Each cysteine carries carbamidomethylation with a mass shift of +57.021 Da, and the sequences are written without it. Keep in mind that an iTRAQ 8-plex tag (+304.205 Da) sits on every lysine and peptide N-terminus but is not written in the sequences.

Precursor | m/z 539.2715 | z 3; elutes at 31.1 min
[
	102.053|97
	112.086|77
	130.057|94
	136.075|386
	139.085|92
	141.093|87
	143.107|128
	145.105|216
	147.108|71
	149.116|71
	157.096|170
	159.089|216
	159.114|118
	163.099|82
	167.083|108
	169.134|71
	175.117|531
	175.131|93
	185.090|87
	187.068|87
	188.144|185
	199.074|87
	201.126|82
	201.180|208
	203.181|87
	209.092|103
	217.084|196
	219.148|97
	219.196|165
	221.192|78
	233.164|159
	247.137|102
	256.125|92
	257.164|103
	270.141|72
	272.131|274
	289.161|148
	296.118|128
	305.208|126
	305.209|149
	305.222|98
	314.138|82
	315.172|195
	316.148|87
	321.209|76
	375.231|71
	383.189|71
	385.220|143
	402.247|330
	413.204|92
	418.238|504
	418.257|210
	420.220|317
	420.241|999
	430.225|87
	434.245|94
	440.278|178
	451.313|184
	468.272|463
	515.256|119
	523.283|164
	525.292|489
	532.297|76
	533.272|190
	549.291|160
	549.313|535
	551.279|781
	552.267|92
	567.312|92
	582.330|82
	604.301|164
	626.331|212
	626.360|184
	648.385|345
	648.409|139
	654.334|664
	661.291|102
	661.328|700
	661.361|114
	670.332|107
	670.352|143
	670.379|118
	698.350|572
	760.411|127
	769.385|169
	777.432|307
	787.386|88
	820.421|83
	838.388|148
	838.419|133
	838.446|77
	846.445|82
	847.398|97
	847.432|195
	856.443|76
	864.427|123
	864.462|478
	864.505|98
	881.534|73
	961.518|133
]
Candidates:
#1 DMFASVGADGSVR [high, 99%]
Modified residues: only the fixed ones
Bonds covered: 9 of 12
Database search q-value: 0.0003
From protein: DDB1 and CUL4 associated factor 7 (DCAF7, A0ABI7X8G6)
Location: 190-202
Protein's organism: Felis catus
Measured neutral mass: 1614.793 Da
Assignments: imm(R-NH3) = 112.086, y1 = 175.117, y2-NH3 = 257.164, y4 = 418.238, b1 = 420.241, y5-H2O = 515.256, a2 = 523.283, y5 = 533.272, b2 = 551.279, y6 = 604.301, y7 = 661.328, a3 = 670.352, b3 = 698.350, b4 = 769.385, b5-H2O = 838.419, y9 = 847.432

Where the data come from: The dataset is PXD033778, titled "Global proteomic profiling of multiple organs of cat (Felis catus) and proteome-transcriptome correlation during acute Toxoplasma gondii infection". In terms of species, the sample is from Felis catus. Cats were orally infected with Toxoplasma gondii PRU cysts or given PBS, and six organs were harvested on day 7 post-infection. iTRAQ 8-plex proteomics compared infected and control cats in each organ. Experimental condition: time: 7 days post-infection. Proteins were proteolysed with trypsin. Source instrument: TripleTOF 5600.